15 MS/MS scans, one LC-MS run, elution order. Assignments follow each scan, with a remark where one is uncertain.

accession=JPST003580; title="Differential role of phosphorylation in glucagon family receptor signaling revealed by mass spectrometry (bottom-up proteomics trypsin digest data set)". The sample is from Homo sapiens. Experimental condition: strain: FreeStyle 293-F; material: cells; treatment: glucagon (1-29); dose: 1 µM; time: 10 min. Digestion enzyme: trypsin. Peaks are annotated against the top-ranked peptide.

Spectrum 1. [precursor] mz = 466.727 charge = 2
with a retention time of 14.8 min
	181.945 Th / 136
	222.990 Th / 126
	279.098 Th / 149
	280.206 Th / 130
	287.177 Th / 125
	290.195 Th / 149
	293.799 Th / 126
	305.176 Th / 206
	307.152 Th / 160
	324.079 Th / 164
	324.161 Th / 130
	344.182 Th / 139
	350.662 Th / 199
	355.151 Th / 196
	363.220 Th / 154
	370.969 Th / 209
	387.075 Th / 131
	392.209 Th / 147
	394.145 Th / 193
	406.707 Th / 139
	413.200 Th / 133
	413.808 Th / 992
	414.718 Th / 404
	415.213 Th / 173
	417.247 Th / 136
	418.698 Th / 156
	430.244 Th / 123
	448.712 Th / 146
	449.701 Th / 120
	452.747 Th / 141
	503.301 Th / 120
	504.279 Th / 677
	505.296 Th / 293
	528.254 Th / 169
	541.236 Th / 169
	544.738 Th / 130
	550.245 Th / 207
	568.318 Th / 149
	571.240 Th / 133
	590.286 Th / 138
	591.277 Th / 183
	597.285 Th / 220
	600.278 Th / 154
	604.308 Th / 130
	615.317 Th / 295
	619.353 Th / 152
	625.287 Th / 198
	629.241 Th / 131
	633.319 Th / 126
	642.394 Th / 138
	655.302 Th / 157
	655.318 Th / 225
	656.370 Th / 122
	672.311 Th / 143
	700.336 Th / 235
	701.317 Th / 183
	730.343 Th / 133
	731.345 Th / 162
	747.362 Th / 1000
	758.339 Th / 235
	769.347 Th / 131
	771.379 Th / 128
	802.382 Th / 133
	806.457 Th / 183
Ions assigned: y6 747.362; y4 504.279; y5-18 615.317; b7 758.339; y3 417.247; y6-17 730.343; y5 633.319
Top candidate: (+57.02)-GANESLER - 0.70 or other - 0.30

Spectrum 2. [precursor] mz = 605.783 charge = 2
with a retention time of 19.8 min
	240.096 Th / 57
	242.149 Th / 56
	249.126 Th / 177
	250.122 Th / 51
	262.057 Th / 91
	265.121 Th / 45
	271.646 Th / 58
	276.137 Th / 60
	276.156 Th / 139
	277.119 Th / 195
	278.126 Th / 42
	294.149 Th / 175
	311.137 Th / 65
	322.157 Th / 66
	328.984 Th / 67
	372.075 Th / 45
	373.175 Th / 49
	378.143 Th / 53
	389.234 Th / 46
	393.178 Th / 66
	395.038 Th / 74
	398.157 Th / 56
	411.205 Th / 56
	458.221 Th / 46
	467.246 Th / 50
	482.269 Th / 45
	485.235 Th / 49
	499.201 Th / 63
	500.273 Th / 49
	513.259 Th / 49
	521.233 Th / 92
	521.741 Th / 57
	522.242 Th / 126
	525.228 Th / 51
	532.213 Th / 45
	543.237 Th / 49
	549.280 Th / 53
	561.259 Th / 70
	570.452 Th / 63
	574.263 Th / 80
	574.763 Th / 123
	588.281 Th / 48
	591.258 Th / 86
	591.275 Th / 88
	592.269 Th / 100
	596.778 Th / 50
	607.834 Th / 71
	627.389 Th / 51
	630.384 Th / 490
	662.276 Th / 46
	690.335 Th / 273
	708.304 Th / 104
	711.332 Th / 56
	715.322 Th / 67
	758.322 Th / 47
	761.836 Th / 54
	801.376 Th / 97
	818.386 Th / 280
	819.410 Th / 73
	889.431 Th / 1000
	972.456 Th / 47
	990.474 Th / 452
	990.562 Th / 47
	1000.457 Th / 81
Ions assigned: y8 889.431; y9 990.474; y7 818.386; y6 690.335; a2 294.149; y2 276.156; y7-17 801.376; b4 521.233; y5 591.258; b3 393.178; precursor-18^2 596.778; y9-18 972.456; y4-18 458.221
Top candidate: (+57.02)-YTAQVDAEEK - 0.85 or other - 0.15
Source protein: ATP synthase peripheral stalk subunit d, mitochondrial (ATP5PD, O75947)
Protein's organism: Homo sapiens

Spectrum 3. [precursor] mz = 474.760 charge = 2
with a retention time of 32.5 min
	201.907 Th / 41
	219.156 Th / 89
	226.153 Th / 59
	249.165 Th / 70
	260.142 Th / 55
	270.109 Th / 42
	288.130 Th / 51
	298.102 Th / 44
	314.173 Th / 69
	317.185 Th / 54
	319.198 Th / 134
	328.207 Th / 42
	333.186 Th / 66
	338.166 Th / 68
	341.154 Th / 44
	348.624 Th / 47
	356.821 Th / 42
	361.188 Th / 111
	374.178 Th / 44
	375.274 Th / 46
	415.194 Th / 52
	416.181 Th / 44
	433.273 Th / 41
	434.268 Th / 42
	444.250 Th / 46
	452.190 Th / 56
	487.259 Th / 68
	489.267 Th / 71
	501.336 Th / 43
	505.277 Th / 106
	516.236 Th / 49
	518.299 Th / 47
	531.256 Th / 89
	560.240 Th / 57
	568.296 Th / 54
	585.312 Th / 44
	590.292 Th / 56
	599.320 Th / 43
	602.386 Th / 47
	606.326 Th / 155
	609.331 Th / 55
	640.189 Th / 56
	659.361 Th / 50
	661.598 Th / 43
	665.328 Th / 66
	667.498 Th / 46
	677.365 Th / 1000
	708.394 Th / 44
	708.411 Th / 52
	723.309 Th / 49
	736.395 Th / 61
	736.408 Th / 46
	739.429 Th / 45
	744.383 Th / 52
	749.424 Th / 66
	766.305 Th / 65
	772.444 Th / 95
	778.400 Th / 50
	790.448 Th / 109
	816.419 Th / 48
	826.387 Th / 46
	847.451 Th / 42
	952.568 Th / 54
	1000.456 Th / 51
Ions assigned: y6 677.365; y5 606.326; y3 319.198; y7 790.448; y4 505.277; y7-18 772.444; y6-18 659.361; b4 444.250
Top candidate: (+57.02)-TLATWATK - 0.70 or other - 0.30

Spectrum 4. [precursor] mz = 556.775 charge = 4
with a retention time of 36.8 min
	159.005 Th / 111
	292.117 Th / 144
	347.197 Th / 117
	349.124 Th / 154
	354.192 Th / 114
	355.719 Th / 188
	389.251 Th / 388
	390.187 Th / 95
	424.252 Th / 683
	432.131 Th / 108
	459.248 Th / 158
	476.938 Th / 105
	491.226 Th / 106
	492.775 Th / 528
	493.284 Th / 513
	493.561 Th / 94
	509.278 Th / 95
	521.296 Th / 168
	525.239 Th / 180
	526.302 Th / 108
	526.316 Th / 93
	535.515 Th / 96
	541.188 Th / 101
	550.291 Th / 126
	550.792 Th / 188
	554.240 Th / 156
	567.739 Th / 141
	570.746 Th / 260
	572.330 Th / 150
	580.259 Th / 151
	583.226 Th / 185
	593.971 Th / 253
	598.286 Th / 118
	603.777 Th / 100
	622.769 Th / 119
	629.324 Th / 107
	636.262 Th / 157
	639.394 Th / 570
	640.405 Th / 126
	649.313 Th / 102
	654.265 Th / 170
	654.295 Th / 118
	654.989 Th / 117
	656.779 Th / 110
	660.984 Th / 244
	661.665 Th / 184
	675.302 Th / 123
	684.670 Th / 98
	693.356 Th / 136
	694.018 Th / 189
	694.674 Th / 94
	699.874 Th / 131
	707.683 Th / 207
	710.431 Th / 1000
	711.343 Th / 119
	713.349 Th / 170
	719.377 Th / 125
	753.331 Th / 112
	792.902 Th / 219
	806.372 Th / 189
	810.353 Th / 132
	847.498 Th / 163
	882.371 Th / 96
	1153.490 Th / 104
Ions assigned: y6 710.431; y7^2 424.252; y5 639.394; y8^2 492.775; y3 389.251; y13^2 792.902; y18^3 694.018; y6^2 355.719; y7 847.498; int(HHAL) 459.248; b10-18^2 554.240; y12^2 699.874; y9^2 550.291; y4-17 509.278; y4 526.316
Top candidate: (+57.02)-SGVSDHWALDDHHALHLTR - 0.45 or SGVSDH(+57.02)WALDDHHALHLTR - 0.20 or SGVSD(+57.02)HWALDDHHALHLTR - 0.05 or other - 0.30
Too few site-determining ions to place the modification firmly.

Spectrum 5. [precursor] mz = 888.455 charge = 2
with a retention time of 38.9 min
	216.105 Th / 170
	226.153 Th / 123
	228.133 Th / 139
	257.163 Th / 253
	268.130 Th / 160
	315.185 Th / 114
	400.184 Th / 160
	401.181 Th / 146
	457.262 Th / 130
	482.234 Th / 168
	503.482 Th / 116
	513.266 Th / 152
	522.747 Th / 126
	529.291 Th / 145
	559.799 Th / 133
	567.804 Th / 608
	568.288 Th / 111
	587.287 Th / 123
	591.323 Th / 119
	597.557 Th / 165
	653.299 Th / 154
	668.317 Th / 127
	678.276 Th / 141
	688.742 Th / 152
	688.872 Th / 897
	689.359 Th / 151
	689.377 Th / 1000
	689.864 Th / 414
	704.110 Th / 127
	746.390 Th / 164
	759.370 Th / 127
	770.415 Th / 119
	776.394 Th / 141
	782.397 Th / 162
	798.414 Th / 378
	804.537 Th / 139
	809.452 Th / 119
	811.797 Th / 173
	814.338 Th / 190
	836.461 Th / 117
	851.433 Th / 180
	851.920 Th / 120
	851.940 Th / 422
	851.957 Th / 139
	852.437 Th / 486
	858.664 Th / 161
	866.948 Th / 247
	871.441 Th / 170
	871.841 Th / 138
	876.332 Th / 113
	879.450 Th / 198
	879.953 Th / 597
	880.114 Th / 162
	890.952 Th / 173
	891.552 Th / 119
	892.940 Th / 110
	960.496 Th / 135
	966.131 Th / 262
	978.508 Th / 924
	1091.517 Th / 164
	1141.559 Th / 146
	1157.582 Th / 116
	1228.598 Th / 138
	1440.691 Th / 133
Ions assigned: y11^2 isotope 689.377; y8 978.508; y11^2 688.872; y9^2 567.804; precursor-17^2 879.953; b6 798.414; a2 257.163; precursor-18^2 879.450; y12^2 746.390; b2-17 268.130; b3 400.184; b4 513.266; b9-18 1141.559; y8-18 960.496; a6 770.415
Top candidate: (+57.02)-NLDIERPTYTNLNR - 0.30 or NLD(+57.02)IERPTYTNLNR - 0.10 or other - 0.60
Too few site-determining ions to place the modification firmly.

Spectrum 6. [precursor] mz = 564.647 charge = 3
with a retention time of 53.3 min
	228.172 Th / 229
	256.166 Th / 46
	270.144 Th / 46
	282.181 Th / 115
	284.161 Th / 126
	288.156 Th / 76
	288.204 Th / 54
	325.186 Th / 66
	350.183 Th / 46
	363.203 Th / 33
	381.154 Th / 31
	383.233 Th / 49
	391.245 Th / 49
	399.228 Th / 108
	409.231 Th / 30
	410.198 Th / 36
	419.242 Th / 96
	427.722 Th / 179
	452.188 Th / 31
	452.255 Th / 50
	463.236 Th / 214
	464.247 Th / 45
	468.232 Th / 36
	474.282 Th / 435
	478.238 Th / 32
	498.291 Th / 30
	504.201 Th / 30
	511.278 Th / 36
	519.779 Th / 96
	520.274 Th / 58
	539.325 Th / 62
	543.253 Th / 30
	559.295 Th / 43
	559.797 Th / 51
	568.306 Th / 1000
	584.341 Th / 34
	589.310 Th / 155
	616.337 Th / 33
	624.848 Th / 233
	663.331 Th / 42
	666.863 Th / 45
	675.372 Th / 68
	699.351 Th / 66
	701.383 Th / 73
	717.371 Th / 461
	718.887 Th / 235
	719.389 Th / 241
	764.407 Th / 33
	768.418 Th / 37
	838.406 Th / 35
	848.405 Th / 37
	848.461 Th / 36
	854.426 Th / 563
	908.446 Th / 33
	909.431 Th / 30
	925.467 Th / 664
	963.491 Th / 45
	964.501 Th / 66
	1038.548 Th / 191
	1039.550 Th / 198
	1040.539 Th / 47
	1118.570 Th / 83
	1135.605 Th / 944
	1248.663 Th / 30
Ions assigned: nothing assigned
Top candidate: unknown

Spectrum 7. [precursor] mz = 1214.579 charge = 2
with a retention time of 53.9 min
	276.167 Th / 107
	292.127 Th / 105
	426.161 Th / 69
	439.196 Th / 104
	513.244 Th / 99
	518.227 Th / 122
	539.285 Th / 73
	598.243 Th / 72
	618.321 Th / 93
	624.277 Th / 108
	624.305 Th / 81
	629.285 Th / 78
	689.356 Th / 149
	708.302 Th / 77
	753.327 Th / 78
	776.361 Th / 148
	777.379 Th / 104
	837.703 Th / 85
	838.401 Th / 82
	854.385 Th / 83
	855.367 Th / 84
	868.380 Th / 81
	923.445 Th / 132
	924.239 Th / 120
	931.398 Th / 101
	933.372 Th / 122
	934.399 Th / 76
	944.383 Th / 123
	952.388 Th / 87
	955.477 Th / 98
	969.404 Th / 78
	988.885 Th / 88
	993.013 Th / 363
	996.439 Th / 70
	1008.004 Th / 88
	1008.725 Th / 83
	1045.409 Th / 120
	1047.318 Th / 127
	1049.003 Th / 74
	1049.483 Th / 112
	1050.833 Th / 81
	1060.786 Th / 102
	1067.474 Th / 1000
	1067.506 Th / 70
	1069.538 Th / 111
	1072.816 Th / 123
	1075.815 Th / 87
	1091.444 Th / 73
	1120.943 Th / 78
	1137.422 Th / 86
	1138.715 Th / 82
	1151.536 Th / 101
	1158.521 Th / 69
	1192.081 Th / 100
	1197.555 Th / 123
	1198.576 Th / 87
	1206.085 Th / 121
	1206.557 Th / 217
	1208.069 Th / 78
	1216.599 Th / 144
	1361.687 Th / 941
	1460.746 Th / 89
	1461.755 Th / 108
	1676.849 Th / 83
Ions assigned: b9 1067.474; y12 1361.687; y6 689.356; y8 923.445; precursor-17^2 1206.085; b9-18 1049.483; b5 624.277; y13 isotope 1461.755; y2 276.167; b2 292.127; b3 439.196; y10 1151.536; y5 618.321; y13 1460.746; b7 854.385; y11-17^2 624.305; b6 753.327
Top candidate: (+57.02)-YAFGQETNVPLNNFSADQVTR - 0.70 or other - 0.30

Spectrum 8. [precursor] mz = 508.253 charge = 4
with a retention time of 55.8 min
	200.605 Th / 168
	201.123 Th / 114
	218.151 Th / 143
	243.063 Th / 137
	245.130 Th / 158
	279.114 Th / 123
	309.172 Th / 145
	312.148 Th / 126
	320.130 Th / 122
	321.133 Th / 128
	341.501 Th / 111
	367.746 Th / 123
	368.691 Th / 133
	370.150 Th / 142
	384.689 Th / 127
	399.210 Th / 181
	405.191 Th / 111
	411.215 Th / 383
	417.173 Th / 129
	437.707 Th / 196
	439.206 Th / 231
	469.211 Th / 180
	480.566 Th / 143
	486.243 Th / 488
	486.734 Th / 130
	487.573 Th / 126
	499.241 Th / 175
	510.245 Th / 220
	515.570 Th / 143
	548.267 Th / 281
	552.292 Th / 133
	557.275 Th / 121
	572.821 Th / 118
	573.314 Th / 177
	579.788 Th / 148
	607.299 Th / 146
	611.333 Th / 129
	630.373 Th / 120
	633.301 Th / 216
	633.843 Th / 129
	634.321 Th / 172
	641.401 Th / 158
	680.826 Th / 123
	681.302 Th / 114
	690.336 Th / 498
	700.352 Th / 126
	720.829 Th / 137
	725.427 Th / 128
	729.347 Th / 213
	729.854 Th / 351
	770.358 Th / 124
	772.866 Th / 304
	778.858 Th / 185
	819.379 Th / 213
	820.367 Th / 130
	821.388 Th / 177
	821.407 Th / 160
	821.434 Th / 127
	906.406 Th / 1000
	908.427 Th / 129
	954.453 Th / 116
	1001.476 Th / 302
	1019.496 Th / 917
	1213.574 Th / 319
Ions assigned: nothing assigned
Top candidate: not identified

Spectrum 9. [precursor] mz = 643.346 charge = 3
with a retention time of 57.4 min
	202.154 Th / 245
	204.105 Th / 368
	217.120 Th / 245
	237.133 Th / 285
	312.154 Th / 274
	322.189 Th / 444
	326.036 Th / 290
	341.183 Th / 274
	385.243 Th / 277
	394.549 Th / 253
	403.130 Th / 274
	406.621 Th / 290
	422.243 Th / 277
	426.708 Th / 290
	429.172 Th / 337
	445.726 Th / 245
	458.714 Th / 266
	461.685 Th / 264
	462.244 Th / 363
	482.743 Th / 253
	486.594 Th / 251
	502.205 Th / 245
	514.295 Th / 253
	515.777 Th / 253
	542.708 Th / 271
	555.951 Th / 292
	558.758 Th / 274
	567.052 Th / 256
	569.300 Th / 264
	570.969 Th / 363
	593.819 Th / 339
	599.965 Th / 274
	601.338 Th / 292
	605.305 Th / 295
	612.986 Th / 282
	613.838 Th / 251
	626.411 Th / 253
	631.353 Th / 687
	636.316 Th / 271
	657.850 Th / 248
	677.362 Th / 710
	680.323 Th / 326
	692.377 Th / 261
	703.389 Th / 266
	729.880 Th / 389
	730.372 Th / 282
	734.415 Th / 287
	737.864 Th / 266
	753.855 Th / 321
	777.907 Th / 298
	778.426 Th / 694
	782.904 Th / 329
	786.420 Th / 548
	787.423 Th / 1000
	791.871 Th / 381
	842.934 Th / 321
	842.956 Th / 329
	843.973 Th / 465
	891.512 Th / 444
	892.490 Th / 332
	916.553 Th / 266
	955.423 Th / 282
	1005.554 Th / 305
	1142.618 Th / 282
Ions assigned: y12-18^2 677.362; y7 778.426; y6 631.353; b6 786.420; y8 891.512; y13^2 729.880; b7^2 462.244; y9 1005.554; y14-17^2 777.907; y10 1142.618
Top candidate: (+57.02)-WILSQTHNIFTQAGVR - 0.40 or other - 0.60

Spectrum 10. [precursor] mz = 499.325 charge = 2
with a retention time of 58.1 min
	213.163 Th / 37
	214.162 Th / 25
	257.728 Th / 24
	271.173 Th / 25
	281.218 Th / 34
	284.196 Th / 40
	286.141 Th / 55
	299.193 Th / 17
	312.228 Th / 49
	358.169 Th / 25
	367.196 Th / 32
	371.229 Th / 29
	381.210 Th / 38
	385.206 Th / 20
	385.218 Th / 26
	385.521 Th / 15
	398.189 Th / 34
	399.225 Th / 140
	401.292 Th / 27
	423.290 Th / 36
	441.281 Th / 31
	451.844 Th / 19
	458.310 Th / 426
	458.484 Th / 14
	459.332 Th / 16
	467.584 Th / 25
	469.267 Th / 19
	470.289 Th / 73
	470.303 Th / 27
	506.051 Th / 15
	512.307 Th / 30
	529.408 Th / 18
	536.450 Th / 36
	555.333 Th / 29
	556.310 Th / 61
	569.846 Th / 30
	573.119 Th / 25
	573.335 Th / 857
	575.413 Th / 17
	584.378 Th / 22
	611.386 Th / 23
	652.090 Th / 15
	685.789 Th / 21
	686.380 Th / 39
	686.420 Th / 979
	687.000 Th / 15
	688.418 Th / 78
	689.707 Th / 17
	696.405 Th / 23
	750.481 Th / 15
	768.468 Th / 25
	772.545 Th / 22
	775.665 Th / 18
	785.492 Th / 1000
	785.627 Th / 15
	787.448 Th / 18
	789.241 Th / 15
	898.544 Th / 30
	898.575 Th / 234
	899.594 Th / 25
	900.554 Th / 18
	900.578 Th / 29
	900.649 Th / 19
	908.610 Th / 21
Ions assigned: y7 785.492; y6 686.420; y5 573.335; y4 458.310; y8 898.575; int(IDGL) 399.225; y5-17 556.310; int(IDG) 286.141; b3 312.228; int(GLL) 284.196; b2 213.163; y4-17 441.281; y5-18 555.333; y3 401.292; y2-17 271.173; y7-17 768.468
Top candidate: VLVIDGLLR - 0.99
Source protein: Glucagon receptor (GCGR, P47871)
Protein's organism: Homo sapiens

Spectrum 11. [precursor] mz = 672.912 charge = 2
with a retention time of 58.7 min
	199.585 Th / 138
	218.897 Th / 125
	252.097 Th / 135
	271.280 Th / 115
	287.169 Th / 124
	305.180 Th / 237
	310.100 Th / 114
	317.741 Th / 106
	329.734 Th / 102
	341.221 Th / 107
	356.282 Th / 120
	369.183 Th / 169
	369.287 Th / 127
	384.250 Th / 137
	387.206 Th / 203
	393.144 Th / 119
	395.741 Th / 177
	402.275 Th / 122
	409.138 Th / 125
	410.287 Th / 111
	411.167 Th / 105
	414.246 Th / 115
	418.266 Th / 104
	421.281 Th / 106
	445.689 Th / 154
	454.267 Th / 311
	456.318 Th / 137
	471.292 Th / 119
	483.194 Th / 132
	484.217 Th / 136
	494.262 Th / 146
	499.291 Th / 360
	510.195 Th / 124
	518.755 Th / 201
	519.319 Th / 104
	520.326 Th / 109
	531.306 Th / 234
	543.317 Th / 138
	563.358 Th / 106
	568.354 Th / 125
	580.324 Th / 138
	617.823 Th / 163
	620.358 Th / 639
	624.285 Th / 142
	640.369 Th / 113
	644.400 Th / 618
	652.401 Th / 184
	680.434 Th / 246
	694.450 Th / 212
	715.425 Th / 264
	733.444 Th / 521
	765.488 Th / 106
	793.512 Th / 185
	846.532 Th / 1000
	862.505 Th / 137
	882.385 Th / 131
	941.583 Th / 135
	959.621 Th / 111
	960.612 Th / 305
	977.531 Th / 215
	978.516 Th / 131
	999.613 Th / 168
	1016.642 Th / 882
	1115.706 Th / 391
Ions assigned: y8 846.532; y10 1016.642; y6 620.358; y7 733.444; y11 1115.706; b5 499.291; y7-18 715.425; y3 305.180; y10-17 999.613; y3-18 287.169; a5 471.292; y9 959.621; y4 418.266; y5 519.319
Top candidate: (+57.02)-ATVGILITTIASK - 0.75 or other - 0.25

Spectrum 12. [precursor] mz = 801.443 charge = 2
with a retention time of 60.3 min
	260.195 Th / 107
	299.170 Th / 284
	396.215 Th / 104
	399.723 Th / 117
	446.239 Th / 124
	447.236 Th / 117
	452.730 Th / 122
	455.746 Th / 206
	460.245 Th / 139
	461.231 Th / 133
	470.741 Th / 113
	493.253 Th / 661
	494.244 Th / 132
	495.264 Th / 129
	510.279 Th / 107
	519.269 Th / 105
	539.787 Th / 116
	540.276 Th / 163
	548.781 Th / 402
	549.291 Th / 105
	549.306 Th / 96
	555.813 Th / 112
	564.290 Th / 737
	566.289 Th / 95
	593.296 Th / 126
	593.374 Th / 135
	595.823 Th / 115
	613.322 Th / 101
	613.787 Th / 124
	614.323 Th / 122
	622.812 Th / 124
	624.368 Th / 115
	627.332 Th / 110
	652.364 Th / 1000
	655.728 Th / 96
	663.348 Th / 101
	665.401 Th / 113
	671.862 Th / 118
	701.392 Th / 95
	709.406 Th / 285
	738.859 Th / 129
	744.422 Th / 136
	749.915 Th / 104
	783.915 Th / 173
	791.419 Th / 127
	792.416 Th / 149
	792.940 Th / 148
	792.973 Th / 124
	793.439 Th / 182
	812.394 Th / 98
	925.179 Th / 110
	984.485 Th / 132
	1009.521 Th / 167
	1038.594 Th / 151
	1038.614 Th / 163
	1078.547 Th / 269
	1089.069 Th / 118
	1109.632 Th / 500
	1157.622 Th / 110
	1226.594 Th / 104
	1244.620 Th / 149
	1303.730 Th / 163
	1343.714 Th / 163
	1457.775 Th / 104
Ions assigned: y11^2 652.364; b5 564.290; b4 493.253; y10 1109.632; b10^2 548.781; b3 299.170; b10-18 1078.547; precursor-17^2 isotope 793.439; b9 1009.521; b10-17^2 540.276; y11 1303.730; y9 1038.594; precursor-17^2 792.940; y13^2 744.422; y5 593.374; b8-17^2 461.231; b7 791.419; int(ANLF) 446.239; b12^2 671.862; y2 260.195; b7^2 396.215; b11-17 1226.594; b12-17^2 663.348
Top candidate: NAIH(+57.02)ANLFASFVLK - 0.90
Source protein: Glucagon receptor (GCGR, P47871)
Protein's organism: Homo sapiens

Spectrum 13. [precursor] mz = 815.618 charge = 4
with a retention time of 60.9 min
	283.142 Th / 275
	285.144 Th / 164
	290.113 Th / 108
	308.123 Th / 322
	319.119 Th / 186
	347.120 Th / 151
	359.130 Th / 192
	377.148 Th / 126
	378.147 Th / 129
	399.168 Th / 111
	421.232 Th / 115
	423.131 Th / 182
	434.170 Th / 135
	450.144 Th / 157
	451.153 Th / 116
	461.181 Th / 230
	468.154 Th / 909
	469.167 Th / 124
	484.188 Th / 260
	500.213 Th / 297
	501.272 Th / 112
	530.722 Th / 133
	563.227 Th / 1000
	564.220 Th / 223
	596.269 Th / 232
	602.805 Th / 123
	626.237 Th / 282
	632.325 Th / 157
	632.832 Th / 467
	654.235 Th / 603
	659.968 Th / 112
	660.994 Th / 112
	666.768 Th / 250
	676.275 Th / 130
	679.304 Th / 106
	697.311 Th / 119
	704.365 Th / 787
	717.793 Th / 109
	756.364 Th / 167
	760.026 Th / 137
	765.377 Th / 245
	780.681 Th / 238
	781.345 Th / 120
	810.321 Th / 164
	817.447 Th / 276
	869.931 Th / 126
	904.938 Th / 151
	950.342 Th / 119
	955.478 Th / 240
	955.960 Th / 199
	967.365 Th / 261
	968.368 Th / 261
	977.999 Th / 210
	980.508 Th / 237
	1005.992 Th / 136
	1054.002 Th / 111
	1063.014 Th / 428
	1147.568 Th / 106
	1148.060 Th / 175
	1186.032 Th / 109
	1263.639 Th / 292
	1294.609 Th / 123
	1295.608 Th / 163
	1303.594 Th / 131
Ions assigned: b3 468.154; y5 704.365; b4 654.235; y17^2 1063.014; b2 308.123; int(WPDT) 500.213; y9 1263.639; a4 626.237; y6 817.447; int(PAN) 283.142; b7 967.365; b7 isotope 968.368; y15^2 955.478; y7 980.508; int(PDTPAN) 596.269; b3-18 450.144; y9^2 632.325; y14^2 904.938; y16^2 1005.992; y22^2 1303.594; y22-18^2 1294.609; y3 421.232; int(WPD) 399.168; y17-18^2 1054.002; b2-18 290.113
Top candidate: (+57.02)-YSC(+57.02)WPDTPANTTANISC(+57.02)PWYLPWHHK - 0.75 or other - 0.25

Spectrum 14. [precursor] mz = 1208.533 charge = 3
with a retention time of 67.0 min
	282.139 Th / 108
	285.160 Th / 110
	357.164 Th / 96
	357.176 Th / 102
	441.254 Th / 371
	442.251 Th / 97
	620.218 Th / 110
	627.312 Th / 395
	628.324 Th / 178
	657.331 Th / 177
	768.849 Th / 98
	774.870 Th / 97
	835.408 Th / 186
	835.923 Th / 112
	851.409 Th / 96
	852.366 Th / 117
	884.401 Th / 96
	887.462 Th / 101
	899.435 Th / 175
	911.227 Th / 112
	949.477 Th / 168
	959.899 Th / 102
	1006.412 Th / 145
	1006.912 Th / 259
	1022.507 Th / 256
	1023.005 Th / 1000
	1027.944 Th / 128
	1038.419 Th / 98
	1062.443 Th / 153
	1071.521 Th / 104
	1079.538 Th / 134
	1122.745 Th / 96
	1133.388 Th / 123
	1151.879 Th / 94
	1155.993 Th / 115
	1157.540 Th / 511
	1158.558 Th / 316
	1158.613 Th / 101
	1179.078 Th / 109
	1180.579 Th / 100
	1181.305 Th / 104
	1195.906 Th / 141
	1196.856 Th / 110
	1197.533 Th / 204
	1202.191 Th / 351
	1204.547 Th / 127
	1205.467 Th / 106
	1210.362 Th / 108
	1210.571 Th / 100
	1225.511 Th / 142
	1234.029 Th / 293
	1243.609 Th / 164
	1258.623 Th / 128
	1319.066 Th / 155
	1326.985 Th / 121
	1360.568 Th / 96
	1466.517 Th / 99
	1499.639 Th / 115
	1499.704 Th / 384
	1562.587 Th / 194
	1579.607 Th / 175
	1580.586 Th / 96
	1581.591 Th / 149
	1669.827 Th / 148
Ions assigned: y10 1157.540; y5 627.312; y14 1499.704; y3 441.254; y19^2 1022.507; b15-18 1562.587; y16^2 835.408; y12^2 657.331; y17^2 899.435; y23^2 1243.609; b15 isotope 1581.591; y16 1669.827; int(GLGE) 357.176; b15 1580.586
Top candidate: TDADSESDN(+0.98)SDNNTIFVQGLGEGVSTDQVGEFFK - 0.30 or TDADSESDNSDNN(+0.98)TIFVQGLGEGVSTDQVGEFFK - 0.20 or TDADSESDNSDN(+0.98)NTIFVQGLGEGVSTDQVGEFFK - 0.20 or TDADSESDNSDNNTIFVQGLGEGVSTDQVGEFFK with an M+1 precursor - 0.10 or other - 0.20

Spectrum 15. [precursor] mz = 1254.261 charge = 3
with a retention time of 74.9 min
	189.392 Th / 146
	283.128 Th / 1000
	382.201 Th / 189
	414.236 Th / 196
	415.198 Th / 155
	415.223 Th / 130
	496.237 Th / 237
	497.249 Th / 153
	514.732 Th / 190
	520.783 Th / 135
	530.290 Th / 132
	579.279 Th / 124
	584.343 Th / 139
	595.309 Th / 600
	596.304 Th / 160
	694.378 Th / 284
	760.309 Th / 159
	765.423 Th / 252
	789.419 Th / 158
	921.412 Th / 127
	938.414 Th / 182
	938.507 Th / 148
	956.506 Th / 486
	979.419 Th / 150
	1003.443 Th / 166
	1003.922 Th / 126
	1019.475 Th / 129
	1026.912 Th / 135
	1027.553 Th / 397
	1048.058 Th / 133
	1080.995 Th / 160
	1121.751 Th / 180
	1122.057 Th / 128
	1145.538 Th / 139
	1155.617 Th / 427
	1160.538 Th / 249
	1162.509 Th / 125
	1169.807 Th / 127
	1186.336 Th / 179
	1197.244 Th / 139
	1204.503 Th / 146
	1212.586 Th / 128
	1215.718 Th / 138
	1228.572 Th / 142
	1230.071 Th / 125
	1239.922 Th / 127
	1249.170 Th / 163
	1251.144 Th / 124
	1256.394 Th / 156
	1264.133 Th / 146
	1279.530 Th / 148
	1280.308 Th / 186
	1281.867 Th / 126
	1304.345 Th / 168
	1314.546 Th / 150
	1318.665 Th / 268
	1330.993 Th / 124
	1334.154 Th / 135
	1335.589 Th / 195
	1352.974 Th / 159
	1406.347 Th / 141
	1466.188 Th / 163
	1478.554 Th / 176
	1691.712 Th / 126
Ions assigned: y2 283.128; y5 595.309; b8 956.506; b10 1155.617; b9 1027.553; y6 694.378; b11 1318.665; y7 765.423; y4 496.237; int(VNVT) 414.236; y3 382.201; b3 415.198; b8-18 938.507
Top candidate: WEVLDSLLAQYGTVENC(+57.02)EQVNTESETAVVNVTY - 0.90
Source protein: Insulin-like growth factor 2 mRNA-binding protein 1 (IGF2BP1, Q9NZI8)
Protein's organism: Homo sapiens